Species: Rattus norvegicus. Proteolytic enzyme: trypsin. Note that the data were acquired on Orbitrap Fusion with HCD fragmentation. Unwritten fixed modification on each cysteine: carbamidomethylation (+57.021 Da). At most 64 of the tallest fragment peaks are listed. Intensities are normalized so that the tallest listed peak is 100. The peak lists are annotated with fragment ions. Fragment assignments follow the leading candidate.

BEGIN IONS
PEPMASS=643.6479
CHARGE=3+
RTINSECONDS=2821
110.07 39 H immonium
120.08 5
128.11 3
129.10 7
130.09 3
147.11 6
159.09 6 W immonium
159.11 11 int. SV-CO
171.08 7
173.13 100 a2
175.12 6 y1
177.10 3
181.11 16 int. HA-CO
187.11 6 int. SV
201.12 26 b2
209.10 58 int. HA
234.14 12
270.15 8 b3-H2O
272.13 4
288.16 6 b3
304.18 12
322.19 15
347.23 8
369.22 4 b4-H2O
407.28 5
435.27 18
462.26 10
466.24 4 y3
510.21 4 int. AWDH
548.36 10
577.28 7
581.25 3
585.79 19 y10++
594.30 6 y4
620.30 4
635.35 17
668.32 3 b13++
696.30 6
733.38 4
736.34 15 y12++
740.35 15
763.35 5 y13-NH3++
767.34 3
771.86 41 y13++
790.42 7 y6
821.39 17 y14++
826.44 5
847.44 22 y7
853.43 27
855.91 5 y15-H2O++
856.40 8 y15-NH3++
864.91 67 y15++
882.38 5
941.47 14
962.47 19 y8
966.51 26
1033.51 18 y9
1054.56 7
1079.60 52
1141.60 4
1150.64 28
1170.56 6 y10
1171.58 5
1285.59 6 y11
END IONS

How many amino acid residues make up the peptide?
The peptide has 17 residues.

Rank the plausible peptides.
SLSVAWDHADGPVQQYR
Estimated confidence: 0.99